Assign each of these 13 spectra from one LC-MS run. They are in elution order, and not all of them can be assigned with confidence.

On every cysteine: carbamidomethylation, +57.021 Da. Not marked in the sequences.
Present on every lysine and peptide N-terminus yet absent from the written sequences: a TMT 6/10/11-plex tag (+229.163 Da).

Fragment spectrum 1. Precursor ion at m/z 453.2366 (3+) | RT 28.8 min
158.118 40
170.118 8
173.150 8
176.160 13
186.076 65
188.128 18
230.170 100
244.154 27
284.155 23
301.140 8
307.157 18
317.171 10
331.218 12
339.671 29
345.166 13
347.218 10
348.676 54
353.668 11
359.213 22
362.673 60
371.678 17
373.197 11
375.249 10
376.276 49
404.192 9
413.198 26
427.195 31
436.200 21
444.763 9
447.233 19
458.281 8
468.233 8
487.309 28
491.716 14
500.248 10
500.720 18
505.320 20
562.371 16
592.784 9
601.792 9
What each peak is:
cleaved tag 230.170
y1 376.276
y2-H2O 487.309
y2-H2O^2+ 244.154
b1 359.213
y2 505.320
precursor-H2O^3+ 447.233
a1 331.218
y6^2+ 500.248
b2 458.281
Ranked matches:
1. EVVEEEK + a calcium ion in place of two protons (+37.947 Da) (site open)	90%
Species: Mus musculus; Neutral mass: 1356.688 Da

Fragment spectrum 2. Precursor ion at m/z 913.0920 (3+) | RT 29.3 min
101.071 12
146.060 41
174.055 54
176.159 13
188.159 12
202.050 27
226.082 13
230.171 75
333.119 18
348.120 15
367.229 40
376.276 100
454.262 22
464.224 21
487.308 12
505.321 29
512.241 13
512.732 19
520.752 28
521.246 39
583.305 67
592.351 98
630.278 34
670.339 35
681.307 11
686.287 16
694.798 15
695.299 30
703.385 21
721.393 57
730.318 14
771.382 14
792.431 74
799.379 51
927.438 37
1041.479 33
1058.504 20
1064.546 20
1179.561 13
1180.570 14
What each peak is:
y1 376.276
y3 592.351
cleaved tag 230.171
y5 792.431
b3 583.305
y4 721.393
b5 799.379
b1 367.229
b7^2+ 521.246
b6 927.438
b4 670.339
b8^2+ 630.278
b7 1041.479
y2 505.321
b2 454.262
b6^2+ 464.224
y4-H2O 703.385
y8 1064.546
b7-NH3^2+ 512.732
internal NW(diox) 333.119
b9-NH3^2+ 686.287
internal W(diox)E 348.120
b9^2+ 694.798
b10^2+ 730.318
a5 771.382
y9 isotope 1180.570
b7-H2O^2+ 512.241
y9 1179.561
imm. Q 101.071
y2-H2O 487.308
Ranked matches:
1. HSESEQNW(diox)EAVDGSQAESEK	90%
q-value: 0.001; Species: Mus musculus; Neutral mass: 2736.254 Da

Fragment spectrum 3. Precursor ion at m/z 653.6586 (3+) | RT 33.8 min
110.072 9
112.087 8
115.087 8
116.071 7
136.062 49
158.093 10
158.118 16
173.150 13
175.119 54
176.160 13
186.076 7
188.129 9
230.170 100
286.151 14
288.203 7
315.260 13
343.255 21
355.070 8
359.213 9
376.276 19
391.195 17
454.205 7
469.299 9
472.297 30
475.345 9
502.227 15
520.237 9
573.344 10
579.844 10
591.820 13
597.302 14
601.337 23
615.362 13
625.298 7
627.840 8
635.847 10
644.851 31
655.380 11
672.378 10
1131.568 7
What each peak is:
cleaved tag 230.170
y1 175.119
b2 472.297
b3 601.337
b1 343.255
y3 391.195
y4-H2O 502.227
y2-H2O 286.151
a1 315.260
b7^2+ 615.362
a3 573.344
y1-NH3 158.093
b6^2+ 579.844
b4 672.378
y4 520.237
imm. R-NH3 112.087
Ranked matches:
1. LEEAEKAADESER + an aluminium ion in place of three protons (+23.958 Da) (site open)	90%
Neutral mass: 1957.954 Da

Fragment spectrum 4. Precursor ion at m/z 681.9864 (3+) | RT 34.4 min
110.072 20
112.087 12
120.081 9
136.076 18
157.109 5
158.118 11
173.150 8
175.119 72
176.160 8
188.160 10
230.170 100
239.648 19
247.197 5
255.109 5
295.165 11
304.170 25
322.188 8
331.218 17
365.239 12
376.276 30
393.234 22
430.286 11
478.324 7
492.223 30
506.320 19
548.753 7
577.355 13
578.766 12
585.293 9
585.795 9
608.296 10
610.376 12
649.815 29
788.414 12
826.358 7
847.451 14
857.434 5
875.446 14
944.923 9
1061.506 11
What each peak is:
cleaved tag 230.170
y1 175.119
y7^2+ 492.223
y4^2+ 304.170
b1 393.234
b2 506.320
y3^2+ 239.648
imm. Y 136.076
y2 331.218
b7 875.446
a7 847.451
b3 577.355
b6 788.414
imm. R-NH3 112.087
a1 365.239
b9 1061.506
y4-H2O^2+ 295.165
imm. F 120.081
a2 478.324
y15^2+ 826.358
b7-H2O 857.434
y1-H2O 157.109
Ranked matches:
1. YLAD(-h2o)GGSADTCDEFRR	85%
Species: Mus musculus; Neutral mass: 2042.937 Da

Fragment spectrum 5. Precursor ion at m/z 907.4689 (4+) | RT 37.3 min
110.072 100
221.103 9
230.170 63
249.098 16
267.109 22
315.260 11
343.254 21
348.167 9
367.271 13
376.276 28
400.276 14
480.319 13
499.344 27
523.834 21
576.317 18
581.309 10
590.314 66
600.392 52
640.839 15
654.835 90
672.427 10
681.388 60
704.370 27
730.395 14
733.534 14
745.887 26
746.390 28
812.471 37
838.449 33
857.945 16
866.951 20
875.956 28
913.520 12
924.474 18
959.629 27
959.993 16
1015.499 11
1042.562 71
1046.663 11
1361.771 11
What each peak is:
imm. H 110.072
b10^2+ 654.835
b8 1042.562
b9^2+ 590.314
cleaved tag 230.170
y8^2+ 681.388
b4 600.392
b6 812.471
y11^2+ 838.449
y1 376.276
b12-H2O^2+ isotope 746.390
y4 959.629
b11^2+ 704.370
b3 499.344
b12-H2O^2+ 745.887
internal EH 267.109
y5^2+ 523.834
b1 343.254
y13^2+ 924.474
y14^2+ 959.993
internal EH-H2O 249.098
y9-NH3^2+ 730.395
b2 400.276
y2 733.534
y2^2+ 367.271
y4^2+ 480.319
b7 913.520
y5 1046.663
y15-NH3^2+ 1015.499
a1 315.260
y8 1361.771
b9-H2O^2+ 581.309
Ranked matches:
1. IGVTPDTEHEVTAQAGDAQDGEESPEKK via the M+1 peak	99%
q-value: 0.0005; Species: Mus musculus; Neutral mass: 3625.846 Da (M+1 peak)

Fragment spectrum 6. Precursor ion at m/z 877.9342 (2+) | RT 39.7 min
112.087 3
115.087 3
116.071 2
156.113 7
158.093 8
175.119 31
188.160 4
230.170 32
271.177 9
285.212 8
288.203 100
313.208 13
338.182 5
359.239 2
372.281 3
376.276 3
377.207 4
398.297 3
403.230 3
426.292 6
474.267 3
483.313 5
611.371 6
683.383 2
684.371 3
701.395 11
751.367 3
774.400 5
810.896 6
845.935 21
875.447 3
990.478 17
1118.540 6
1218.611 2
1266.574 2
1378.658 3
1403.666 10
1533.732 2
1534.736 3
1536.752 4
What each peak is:
y2 288.203
cleaved tag 230.170
y1 175.119
precursor-CH4SO^2+ 845.935
b7-CH4SO 990.478
y6 701.395
b11-CH4SO 1403.666
y2-NH3 271.177
y1-NH3 158.093
b4-CH4SO 611.371
b2-CH4SO 426.292
b8-CH4SO 1118.540
b5-CH4SO 774.400
b3-CH4SO 483.313
b1 377.207
imm. R-NH3 112.087
y4 474.267
y12 1378.658
y6-NH3 684.371
b6-CH4SO 875.447
y3 403.230
y6-H2O 683.383
Ranked matches:
1. M(ox)LGQM(diox)TDQVADLR	85%
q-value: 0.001; Species: Mus musculus; Neutral mass: 1753.854 Da

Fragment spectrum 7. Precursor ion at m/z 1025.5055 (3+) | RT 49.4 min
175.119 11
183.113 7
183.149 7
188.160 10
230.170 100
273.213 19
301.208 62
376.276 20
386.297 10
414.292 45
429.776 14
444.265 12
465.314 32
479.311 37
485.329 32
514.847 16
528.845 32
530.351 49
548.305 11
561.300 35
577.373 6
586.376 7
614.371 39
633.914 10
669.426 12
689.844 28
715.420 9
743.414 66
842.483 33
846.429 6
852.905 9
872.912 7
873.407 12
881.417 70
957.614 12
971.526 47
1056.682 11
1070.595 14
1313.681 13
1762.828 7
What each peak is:
cleaved tag 230.170
y14^2+ 881.417
b5 743.414
b1 301.208
y3 530.351
b7 971.526
b2 414.292
b4 614.371
b6 842.483
b3 485.329
y10^2+ 689.844
y1 376.276
a1 273.213
b8 1070.595
b10 1313.681
y4-NH3 669.426
y14-NH3^2+ isotope 873.407
y7^2+ 548.305
a2 386.297
y13^2+ 852.905
a5 715.420
a4 586.376
y14-NH3^2+ 872.912
Ranked matches:
1. ALAEEVEVQDGPNDD(-h2o)GEMFMRPGK	70%
2. ALAEEVEVQDGPNDDGE(-h2o)MFMRPGK	10%
3. ALAEEVEVQDGPND(-h2o)DGEMFMRPGK	5%
Same sequence; the site is what is uncertain.
Species: Mus musculus; Neutral mass: 3073.495 Da

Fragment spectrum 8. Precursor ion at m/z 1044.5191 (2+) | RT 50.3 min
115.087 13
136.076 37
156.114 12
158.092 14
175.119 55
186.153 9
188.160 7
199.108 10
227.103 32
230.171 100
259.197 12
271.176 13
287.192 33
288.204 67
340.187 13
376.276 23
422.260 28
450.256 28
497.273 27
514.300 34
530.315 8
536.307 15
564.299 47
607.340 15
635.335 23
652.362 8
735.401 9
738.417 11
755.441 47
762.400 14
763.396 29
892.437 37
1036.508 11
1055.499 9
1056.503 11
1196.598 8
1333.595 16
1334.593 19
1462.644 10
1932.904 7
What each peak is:
cleaved tag 230.171
y2 288.204
y1 175.119
y6 755.441
b3 564.299
b6 892.437
imm. Y 136.076
y4 514.300
b1 287.192
internal PE 227.103
b5 763.396
b2 450.256
a2 422.260
y4-NH3 497.273
b4 635.335
b9 isotope 1334.593
b9 1333.595
a3 536.307
a4 607.340
y1-NH3 158.092
internal IPE 340.187
y2-NH3 271.176
a1 259.197
b7 isotope 1056.503
y6-NH3 738.417
internal PE-CO 199.108
b7 1055.499
a5 735.401
y9 1196.598
Ranked matches:
1. GYNAQEYYDQIPELR	75%
Neutral mass: 2087.024 Da

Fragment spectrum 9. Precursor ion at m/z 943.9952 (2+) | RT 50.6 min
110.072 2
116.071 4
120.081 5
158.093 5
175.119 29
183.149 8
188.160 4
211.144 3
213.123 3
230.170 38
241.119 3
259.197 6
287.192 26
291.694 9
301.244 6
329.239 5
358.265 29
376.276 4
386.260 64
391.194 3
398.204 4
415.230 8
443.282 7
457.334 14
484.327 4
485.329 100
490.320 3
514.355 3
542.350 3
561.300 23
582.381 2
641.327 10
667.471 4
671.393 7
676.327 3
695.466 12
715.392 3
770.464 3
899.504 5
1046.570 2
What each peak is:
cleaved tag 230.170
y1 175.119
y5 641.327
y3 415.230
b4 671.393
b2 443.282
a1 301.244
b1 329.239
b6 899.504
y1-NH3 158.093
imm. F 120.081
y3-NH3 398.204
a3 514.355
b3 542.350
b5 770.464
b7 1046.570
Ranked matches:
1. VNVEVEFAEPEPE(me)R	90%
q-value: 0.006; Species: Mus musculus; Neutral mass: 1885.976 Da

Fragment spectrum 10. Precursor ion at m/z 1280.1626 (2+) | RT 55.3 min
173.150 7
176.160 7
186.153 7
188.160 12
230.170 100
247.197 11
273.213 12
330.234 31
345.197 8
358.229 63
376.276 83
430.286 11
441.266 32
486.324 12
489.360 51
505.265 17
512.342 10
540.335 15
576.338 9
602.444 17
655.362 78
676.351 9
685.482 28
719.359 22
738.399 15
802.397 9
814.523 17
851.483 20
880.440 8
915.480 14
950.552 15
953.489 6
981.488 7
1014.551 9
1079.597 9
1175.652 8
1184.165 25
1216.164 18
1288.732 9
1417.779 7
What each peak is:
cleaved tag 230.170
y1 376.276
b1 358.229
y2 489.360
a1 330.234
y3 602.444
Ranked matches:
1. QM(diox)VDM(ox)LVESSSNVEMILK	20%
2. QMVDM(diox)LVESSSNVEM(ox)ILK	15%
Same sequence; the site is what is uncertain.
Neutral mass: 2558.311 Da

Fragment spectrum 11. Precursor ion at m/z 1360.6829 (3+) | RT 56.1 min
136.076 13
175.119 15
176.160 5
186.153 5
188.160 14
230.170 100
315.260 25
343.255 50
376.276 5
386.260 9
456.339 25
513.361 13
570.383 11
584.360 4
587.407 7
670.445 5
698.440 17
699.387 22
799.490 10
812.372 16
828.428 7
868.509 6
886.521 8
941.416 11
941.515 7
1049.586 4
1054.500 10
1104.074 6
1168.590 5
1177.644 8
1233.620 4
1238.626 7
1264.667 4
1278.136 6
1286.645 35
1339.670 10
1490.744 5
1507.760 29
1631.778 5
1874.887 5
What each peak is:
cleaved tag 230.170
b1 343.255
y19^2+ 1286.645
b13 1507.760
a1 315.260
b2 456.339
internal DPKE 699.387
b5 698.440
y6 812.372
y1 175.119
imm. Y 136.076
b3 513.361
b4 570.383
y7 941.416
y11 1339.670
y8 1054.500
b6 799.490
b9 1177.644
b7 886.521
internal PKEDE 828.428
y10 1238.626
internal PKEDEL 941.515
y19-NH3^2+ 1278.136
b7-H2O 868.509
a5 670.445
b13-NH3 1490.744
y13 1631.778
b8 1049.586
b10 1264.667
internal PKE 584.360
Ranked matches:
1. LLGGQTSYQSAGDPKEDELYETAIIETNCVYR via the M+1 peak	99%
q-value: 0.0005; Species: Mus musculus; Neutral mass: 4079.027 Da (M+1 peak)

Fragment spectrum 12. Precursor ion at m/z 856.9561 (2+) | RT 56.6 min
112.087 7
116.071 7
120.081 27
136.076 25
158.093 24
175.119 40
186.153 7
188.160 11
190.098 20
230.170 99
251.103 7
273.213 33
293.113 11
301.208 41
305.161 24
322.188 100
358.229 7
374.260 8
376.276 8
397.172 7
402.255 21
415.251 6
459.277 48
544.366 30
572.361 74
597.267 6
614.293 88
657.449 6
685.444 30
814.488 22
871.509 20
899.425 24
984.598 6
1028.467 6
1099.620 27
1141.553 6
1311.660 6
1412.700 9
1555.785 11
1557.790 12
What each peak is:
y2 322.188
cleaved tag 230.170
y4 614.293
b4 572.361
b3 459.277
b1 301.208
y1 175.119
a1 273.213
b5 685.444
a4 544.366
imm. F 120.081
b9 1099.620
imm. Y 136.076
y2-NH3 305.161
y7 899.425
y1-NH3 158.093
b6 814.488
b2 402.255
b7 871.509
internal YQ(deam) 293.113
y12 1412.700
a2 374.260
imm. R-NH3 112.087
a5 657.449
y4-NH3 597.267
y11 1311.660
y8 1028.467
b8 984.598
y9 1141.553
Ranked matches:
1. ATGLIEGLDYQ(deam)FR	98%
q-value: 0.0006; Species: Mus musculus; Neutral mass: 1711.898 Da

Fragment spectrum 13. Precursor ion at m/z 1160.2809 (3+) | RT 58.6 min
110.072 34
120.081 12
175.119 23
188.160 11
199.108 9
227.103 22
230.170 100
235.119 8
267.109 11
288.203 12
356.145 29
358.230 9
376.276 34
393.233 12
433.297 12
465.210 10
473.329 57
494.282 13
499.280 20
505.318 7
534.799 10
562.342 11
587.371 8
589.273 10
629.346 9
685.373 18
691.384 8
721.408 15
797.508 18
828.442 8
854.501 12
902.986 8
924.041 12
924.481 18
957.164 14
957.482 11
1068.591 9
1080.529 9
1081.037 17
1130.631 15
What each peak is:
cleaved tag 230.170
y1 175.119
b4 721.408
b2 494.282
b1 393.233
y4-NH3 589.273
Ranked matches:
1. YTLNVLEDLGEGQKANDDIIVNW(diox)VNR	35%
Neutral mass: 3477.821 Da

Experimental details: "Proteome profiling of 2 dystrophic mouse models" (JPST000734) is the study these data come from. Taxon: Mus musculus. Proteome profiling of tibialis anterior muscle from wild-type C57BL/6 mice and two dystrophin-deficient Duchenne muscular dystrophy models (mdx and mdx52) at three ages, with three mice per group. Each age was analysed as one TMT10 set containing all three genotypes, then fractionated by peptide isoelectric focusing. Sample details: strain: C57BL/6 background; material: tibialis anterior muscle; health: mixed: healthy and Duchenne muscular dystrophy models; time: 16 weeks of age; multiplexed genotypes: wild type, mdx, mdx52 (3 mice each); fraction: IEF fraction 26. Digested with trypsin. Mass spectrometer: Q Exactive. Fragmentation method: HCD.